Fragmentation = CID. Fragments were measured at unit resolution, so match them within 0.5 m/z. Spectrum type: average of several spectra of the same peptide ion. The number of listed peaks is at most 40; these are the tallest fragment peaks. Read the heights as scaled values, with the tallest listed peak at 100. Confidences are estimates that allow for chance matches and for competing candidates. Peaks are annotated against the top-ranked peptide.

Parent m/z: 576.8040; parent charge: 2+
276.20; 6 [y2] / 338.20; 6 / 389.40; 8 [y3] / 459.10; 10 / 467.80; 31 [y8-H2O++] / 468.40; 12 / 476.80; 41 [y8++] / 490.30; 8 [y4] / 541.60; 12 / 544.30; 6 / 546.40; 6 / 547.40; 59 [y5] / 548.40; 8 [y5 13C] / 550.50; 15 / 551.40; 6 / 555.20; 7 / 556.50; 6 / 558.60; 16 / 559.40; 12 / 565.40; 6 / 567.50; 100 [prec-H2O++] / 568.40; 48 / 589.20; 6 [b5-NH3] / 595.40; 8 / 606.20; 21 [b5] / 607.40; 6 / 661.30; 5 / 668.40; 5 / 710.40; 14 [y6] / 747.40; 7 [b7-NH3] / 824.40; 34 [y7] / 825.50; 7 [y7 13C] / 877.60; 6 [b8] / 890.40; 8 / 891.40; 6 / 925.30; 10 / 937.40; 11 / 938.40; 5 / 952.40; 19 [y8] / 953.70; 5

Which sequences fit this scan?
#1 SLQNYGTLTR | 99%